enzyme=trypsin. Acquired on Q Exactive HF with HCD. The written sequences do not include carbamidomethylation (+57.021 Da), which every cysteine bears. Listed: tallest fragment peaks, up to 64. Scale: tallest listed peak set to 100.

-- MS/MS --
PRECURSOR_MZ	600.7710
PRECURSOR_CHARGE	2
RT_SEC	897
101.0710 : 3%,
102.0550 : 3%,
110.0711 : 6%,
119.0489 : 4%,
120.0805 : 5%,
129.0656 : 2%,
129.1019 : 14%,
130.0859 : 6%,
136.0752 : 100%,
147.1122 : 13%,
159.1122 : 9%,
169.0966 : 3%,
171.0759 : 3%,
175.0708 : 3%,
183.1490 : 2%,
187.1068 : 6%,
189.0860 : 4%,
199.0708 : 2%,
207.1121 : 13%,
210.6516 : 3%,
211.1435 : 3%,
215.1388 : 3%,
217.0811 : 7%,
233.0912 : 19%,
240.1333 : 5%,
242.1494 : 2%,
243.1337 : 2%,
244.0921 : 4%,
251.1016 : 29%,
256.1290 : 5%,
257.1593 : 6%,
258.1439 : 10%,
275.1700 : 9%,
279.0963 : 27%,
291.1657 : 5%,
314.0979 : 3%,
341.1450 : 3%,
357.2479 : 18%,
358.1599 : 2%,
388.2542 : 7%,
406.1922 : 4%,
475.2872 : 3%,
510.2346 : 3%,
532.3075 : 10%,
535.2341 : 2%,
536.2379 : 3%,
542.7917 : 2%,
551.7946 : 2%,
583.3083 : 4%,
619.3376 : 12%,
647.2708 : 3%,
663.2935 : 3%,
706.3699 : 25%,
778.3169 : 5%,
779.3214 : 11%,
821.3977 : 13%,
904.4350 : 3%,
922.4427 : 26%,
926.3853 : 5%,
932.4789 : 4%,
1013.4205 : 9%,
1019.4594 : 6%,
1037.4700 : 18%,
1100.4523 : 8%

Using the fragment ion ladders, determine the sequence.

At charge 2+, a precursor m/z of 600.7710 gives a neutral mass of 1199.527 Da.

y series (read from the C-terminus; start 19.018, water plus a proton):
y1 147.1122: +128.0944 = K
y2 275.1700: +128.0578 = Q
y3 388.2542: +113.0842 = L/I
y4 475.2872: +87.0330 = S
y5 532.3075: +57.0203 = G
y6 619.3376: +87.0301 = S
y7 706.3699: +87.0323 = S
y8 821.3977: +115.0278 = D
y9 922.4427: +101.0450 = T
y10 1037.4700: +115.0273 = D
MH+ minus the last y ion: 163.06 = Y

The peptide assignment is YDTDSSGSLQK, for which the calculated mass is 1199.531 Da. The steps do not tell L from I, so the letters chosen there are not shown by the ladders.

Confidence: near certain
Fragment assignments:
101.0710,immonium Q
129.1019,y1-H2O
130.0859,y1-NH3
136.0752,immonium Y
147.1122,y1
175.0708,int. SS
189.0860,int. DT-CO
199.0708,int. DT-H2O
217.0811,int. DT
242.1494,int. LQ
251.1016,a2
257.1593,y2-H2O
258.1439,y2-NH3
275.1700,y2
279.0963,b2
388.2542,y3
475.2872,y4
510.2346,y10-H2O^2+
532.3075,y5
619.3376,y6
706.3699,y7
821.3977,y8
904.4350,y9-H2O
922.4427,y9
1019.4594,y10-H2O
1037.4700,y10